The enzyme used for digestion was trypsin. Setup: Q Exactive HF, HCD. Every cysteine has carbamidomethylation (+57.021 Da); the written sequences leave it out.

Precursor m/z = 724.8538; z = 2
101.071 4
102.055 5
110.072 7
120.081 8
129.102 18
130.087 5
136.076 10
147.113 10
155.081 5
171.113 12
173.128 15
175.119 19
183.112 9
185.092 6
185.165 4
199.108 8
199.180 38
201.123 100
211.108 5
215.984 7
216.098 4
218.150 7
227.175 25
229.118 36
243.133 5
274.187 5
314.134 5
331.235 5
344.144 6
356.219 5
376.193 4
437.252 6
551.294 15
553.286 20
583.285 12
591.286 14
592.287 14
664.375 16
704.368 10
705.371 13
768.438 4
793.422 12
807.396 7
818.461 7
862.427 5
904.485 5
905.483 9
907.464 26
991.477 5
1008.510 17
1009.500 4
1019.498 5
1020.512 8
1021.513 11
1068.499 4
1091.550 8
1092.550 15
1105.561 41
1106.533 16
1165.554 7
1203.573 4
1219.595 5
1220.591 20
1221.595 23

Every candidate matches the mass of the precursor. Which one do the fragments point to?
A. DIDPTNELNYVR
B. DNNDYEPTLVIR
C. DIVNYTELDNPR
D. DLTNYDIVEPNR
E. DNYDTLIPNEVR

A, DIDPTNELNYVR. The b and y ion matches total 13 for A, 1 for B, 3 for C, 3 for D and 2 for E.

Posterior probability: 0.99
Fragment annotation: Imm-E 102.055 | Imm-Y 136.076 | int(PT-CO) 171.113 | y1 175.119 | int(PT) 199.108 | a2 201.123 | b2-H2O 211.108 | int(TN) 216.098 | b2 229.118 | int(EL) 243.133 | y2 274.187 | int(DPT) 314.134 | b3 344.144 | y3 437.252 | y4 551.294 | y9^2 553.286 | y5 664.375 | y6 793.422 | y7 907.464 | y8-NH3 991.477 | y8 1008.510 | y9 1105.561 | y10-NH3 1203.573 | y10 1220.591 | y10 iso1 1221.595